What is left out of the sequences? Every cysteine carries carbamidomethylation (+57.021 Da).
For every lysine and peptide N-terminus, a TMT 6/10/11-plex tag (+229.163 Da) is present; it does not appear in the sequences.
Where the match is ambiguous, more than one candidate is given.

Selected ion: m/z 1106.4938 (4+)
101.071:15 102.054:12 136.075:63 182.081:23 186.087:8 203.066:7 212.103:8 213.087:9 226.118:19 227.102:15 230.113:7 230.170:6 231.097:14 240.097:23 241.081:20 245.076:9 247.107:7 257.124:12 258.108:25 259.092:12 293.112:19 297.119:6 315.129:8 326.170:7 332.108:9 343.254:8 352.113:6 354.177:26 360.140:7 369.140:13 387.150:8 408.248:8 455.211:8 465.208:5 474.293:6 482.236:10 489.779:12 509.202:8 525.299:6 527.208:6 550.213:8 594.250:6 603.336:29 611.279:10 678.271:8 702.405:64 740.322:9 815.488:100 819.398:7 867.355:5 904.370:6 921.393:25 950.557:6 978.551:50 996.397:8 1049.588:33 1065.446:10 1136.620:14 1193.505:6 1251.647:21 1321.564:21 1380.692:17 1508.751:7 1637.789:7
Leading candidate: LMEVLYASDEQEGQTEEPEVEEQTHDQQPQQQEEY (90%)
Formula: C183[13C]4H281N46[15N]O75S | Monoisotopic mass: 4421.9444 Da | Intensity explained: 88% | Backbone bonds with an ion: 14 of 34 | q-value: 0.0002 | Residues the ladder does not order: G13-Q28, P29-E34
Peak assignments: 101.071: immonium Q; 102.054: immonium E; 136.075: immonium Y; 182.081: y1+; 186.087: internal GQ; 203.066: internal SD; 212.103: internal QT-H2O; 213.087: internal TE-H2O; 226.118: internal QP; 227.102: internal EP; 230.113: internal QT; 230.170: tag ion; 231.097: internal TE; 240.097: internal EQ-H2O; 241.081: internal EE-H2O; 245.076: internal DE; 257.124: internal QQ; 258.108: internal EQ; 259.092: internal EE; 293.112: y2-H2O+; 297.119: internal QEG-H2O; 315.129: internal QEG; 326.170: internal PEV; 332.108: internal SDE; 343.254: b1+; 354.177: internal QQP; 360.140: internal TEE; 369.140: internal EQE-H2O; 387.150: internal EQE; 455.211: internal EPEV; 474.293: b2+; 482.236: internal QQPQ; 550.213: y4-H2O+; 603.336: b3+; 611.279: internal PQQQE; 678.271: y5-H2O+; 702.405: b4+; 740.322: internal PQQQEE; 815.488: b5+; 904.370: y7-NH3+; 921.393: y7+; 950.557: a6+; 978.551: b6+; 1049.588: b7+; 1136.620: b8+; 1251.647: b9+; 1380.692: b10+; 1508.751: b11+; 1637.789: b12+

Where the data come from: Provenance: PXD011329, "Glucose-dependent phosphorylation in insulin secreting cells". The sample was sourced from Rattus norvegicus. Sample conditions: strain: INS-1E; material: cell lysate; medium: Krebs-Ringer bicarbonate HEPES buffer; extract: TiO2 phosphopeptide-enriched; multiplexed conditions: high glucose 16.7 mM and low glucose 2.5 mM at 5, 30 and 60 min. The peptides come from proteins digested with trypsin. What were the spectra measured on? LTQ Orbitrap Elite.